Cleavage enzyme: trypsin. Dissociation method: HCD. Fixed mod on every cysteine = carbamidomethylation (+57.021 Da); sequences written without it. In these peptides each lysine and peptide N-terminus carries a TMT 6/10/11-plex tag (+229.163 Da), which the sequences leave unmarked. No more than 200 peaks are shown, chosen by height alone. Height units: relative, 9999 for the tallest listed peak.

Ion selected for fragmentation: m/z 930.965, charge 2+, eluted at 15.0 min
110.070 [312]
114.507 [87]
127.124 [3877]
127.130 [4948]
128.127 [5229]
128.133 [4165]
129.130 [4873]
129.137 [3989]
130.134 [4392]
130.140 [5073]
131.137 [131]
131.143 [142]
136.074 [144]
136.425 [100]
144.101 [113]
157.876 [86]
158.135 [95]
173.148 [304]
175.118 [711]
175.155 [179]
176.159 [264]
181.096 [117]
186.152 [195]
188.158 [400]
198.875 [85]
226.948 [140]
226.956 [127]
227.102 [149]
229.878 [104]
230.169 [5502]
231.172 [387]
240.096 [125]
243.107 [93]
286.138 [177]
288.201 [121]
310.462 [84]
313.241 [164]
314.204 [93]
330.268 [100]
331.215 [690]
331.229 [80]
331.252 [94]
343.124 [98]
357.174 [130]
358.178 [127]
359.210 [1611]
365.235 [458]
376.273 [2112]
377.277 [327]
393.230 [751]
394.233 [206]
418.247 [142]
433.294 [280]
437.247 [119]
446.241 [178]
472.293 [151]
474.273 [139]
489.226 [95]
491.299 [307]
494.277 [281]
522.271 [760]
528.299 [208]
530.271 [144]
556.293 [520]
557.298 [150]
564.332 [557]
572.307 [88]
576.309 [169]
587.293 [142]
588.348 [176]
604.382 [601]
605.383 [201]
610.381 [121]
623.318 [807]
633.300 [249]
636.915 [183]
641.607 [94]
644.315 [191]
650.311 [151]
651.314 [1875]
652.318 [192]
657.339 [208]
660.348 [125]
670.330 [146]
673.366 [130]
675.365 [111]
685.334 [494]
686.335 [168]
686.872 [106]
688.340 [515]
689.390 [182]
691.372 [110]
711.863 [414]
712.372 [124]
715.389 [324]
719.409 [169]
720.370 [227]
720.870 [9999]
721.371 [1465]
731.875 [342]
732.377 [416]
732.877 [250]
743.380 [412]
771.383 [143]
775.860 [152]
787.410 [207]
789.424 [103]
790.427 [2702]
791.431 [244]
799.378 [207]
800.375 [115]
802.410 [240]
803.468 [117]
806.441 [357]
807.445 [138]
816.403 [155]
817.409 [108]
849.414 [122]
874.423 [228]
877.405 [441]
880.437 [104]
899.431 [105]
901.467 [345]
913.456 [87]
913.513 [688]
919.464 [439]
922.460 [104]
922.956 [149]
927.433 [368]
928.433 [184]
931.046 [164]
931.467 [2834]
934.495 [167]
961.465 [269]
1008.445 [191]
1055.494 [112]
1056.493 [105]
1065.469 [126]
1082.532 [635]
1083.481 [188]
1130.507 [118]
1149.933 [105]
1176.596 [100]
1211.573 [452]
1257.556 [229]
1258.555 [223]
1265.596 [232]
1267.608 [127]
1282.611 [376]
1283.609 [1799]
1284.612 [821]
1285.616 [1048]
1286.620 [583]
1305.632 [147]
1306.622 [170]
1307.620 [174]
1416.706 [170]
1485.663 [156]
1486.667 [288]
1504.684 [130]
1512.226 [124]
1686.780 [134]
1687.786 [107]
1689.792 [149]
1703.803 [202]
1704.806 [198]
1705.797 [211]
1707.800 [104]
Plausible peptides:
1. YYENQQSDLDK | 99%
Modified residues: only the fixed ones | Formula: C76[13C]8H127N17[15N]2O28 | Explained intensity: 52% | Measured neutral mass: 1859.915 Da | Residues whose order the peaks leave open: none
Explained peaks: y_1 (376.27), y_2 (491.30), y_3 (604.38), y_4 (719.41), y_5 (806.44), y_6 (934.50), y_8 (1176.60), y_9 (1305.63), b_1 (393.23), b_2 (556.29), b_3 (685.33), b_4 (799.38), b_5 (927.43), b_6 (1055.49), b_8 (1257.56), b_10 (1485.66), y_2-NH3 (474.27), y_9-H2O++ (644.32), a_1 (365.24), a_2 (528.30), a_3 (657.34), a_4 (771.38), prec-NH3++ (922.46), Imm-Y (136.07), tag ion (230.17), reporter (127.12), reporter (127.13), reporter (128.13), reporter (128.13), reporter (129.13), reporter (129.14), reporter (130.13), reporter (130.14), reporter (131.14), reporter (131.14), tag ion M+1 (231.17), y_1 M+1 (377.28), b_1 M+1 (394.23), b_2 M+1 (557.30), y_3 M+1 (605.38), b_3 M+1 (686.34), b_4 M+1 (800.38), y_5 M+1 (807.45), prec-NH3++ M+1 (922.96), b_5 M+1 (928.43), b_6 M+1 (1056.49), b_8 M+1 (1258.56)